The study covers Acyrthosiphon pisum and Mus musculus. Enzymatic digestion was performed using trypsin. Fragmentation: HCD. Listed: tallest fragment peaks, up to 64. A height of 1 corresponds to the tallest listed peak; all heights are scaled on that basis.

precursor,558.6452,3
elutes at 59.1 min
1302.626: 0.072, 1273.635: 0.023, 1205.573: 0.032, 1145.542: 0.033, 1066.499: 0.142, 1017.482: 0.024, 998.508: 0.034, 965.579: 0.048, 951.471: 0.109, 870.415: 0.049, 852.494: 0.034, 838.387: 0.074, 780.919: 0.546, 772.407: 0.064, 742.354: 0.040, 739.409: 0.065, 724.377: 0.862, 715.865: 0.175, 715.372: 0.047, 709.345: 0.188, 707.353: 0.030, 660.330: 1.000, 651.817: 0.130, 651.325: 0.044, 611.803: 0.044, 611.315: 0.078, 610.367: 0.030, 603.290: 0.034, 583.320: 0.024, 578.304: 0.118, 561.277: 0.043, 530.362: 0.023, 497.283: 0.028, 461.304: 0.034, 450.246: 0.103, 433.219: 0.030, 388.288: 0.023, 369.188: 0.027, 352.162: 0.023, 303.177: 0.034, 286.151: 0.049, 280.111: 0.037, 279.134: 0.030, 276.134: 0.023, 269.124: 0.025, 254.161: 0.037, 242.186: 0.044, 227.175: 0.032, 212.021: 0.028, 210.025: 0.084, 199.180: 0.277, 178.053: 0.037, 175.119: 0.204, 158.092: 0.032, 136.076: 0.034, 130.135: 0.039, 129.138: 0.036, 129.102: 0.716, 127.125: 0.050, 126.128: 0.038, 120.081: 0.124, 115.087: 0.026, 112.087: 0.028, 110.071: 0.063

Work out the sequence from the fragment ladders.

For precursor m/z 558.6452 and charge 3+: neutral mass 1672.914 Da.

From a start of water plus a proton (19.018), the y ions read from the C-terminal end:
y1 175.119: +156.101 = R
y2 303.177: +128.058 = Q
y3 450.246: +147.069 = F
y4 578.304: +128.058 = Q
y5 709.345: +131.041 = M
y6 838.387: +129.042 = E
y7 951.471: +113.084 = L/I
y8 1066.499: +115.028 = D
Last y -> MH+ (whole peptide): 607.42 = a gap that this step does not resolve

Take a proton (1.007) as the start and read the b series from the N-terminus:
b2 227.175: +226.168 = possibly L/I + L/I
b ion 965.579: +738.404 = a gap that this step does not resolve

Joining the ladders at b 227.175 and y 1066.499: 381.25 = a gap that this step does not resolve

The steps fix [gap 226.168][gap 381.25]DLEMQFQR, where a mass stands for residues that they leave open. L is written for L/I.

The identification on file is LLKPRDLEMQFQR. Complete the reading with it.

226.168 Da is LL, whose residues add up to 226.168.
381.25 Da is KPR, whose residues add up to 381.249.
Total: 1672.908 Da calculated, 1672.914 Da from the precursor.

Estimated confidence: 0.99
Labelled peaks: 112.09 = imm(R-NH3); 120.08 = imm(F); 158.09 = y1-NH3; 175.12 = y1; 199.18 = a2; 227.18 = b2; 242.19 = internal-LK; 254.16 = internal-PR; 276.13 = internal-QF; 286.15 = y2-NH3; 303.18 = y2; 369.19 = internal-PRD; 433.22 = y3-NH3; 450.25 = y3; 497.28 = internal-KPRD; 561.28 = y4-NH3; 578.30 = y4; 603.29 = y9-NH3^2+; 611.32 = internal-PRDLE; 611.80 = y9^2+; 651.33 = y10-H2O^2+; 651.82 = y10-NH3^2+; 660.33 = y10^2+; 709.35 = y5; 715.37 = y11-H2O^2+; 715.87 = y11-NH3^2+; 724.38 = y11^2+; 742.35 = internal-PRDLEM; 772.41 = y12-NH3^2+; 780.92 = y12^2+; 838.39 = y6; 951.47 = y7; 965.58 = b8; 1066.50 = y8; 1205.57 = y9-NH3; 1302.63 = y10-NH3